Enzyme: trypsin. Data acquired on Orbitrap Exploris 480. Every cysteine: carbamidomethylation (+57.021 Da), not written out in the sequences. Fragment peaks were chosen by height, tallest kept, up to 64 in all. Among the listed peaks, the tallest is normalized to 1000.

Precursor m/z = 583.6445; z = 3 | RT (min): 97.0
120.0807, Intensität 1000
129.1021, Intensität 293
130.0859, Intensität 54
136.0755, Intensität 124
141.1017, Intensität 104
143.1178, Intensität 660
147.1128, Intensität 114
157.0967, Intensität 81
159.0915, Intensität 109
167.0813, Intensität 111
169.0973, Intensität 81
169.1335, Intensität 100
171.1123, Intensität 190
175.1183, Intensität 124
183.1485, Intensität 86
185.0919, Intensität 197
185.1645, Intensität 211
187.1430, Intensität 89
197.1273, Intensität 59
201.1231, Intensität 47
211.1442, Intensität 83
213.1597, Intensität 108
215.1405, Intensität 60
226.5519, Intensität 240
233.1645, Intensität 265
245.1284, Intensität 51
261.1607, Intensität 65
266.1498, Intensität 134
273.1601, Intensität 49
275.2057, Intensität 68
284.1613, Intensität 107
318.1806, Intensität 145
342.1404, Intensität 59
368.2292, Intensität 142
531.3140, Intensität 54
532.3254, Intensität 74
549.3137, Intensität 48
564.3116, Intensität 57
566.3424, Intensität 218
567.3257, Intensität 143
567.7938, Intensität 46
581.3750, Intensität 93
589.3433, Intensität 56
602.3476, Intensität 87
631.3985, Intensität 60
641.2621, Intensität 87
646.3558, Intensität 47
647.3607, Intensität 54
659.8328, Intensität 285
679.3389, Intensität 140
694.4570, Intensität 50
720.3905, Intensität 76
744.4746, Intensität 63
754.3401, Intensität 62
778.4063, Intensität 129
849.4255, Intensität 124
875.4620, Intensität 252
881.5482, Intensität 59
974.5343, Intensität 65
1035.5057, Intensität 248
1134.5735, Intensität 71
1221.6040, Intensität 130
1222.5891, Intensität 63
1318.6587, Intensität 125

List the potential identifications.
{"GLFIPSVWEMWQKK": 0.99}

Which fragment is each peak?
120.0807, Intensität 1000 F immonium
129.1021, Intensität 293 y1-H2O
130.0859, Intensität 54 y1-NH3
136.0755, Intensität 124 ?
141.1017, Intensität 104 ?
143.1178, Intensität 660 a2
147.1128, Intensität 114 y1
157.0967, Intensität 81 PS-CO internal
159.0915, Intensität 109 W immonium
167.0813, Intensität 111 PS-H2O internal
169.0973, Intensität 81 ?
169.1335, Intensität 100 ?
171.1123, Intensität 190 b2
175.1183, Intensität 124 ?
183.1485, Intensität 86 IP-CO internal
185.0919, Intensität 197 PS internal
185.1645, Intensität 211 ?
187.1430, Intensität 89 ?
197.1273, Intensität 59 ?
201.1231, Intensität 47 ?
211.1442, Intensität 83 IP internal
213.1597, Intensität 108 ?
215.1405, Intensität 60 ?
226.5519, Intensität 240 ?
233.1645, Intensität 265 LF-CO internal
245.1284, Intensität 51 ?
261.1607, Intensität 65 LF internal
266.1498, Intensität 134 PSV-H2O internal
273.1601, Intensität 49 ?
275.2057, Intensität 68 y2
284.1613, Intensität 107 PSV internal
318.1806, Intensität 145 b3
342.1404, Intensität 59 ?
368.2292, Intensität 142 ?
531.3140, Intensität 54 ?
532.3254, Intensität 74 ?
549.3137, Intensität 48 ?
564.3116, Intensität 57 ?
566.3424, Intensität 218 ?
567.3257, Intensität 143 ?
567.7938, Intensität 46 y8 2+
581.3750, Intensität 93 ?
589.3433, Intensität 56 y4
602.3476, Intensität 87 ?
631.3985, Intensität 60 ?
641.2621, Intensität 87 ?
646.3558, Intensität 47 ?
647.3607, Intensität 54 ?
659.8328, Intensität 285 y10 2+
679.3389, Intensität 140 ?
694.4570, Intensität 50 ?
720.3905, Intensität 76 y5
744.4746, Intensität 63 ?
754.3401, Intensität 62 ?
778.4063, Intensität 129 ?
849.4255, Intensität 124 y6
875.4620, Intensität 252 ?
881.5482, Intensität 59 ?
974.5343, Intensität 65 ?
1035.5057, Intensität 248 y7
1134.5735, Intensität 71 y8
1221.6040, Intensität 130 y9
1222.5891, Intensität 63 ?
1318.6587, Intensität 125 y10

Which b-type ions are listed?
b2 and b3.

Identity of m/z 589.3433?
Identity of m/z 589.3433: y4 - the last 4 residues (WQKK), charge 1+.

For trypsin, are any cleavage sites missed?
The peptide has 1, after K13.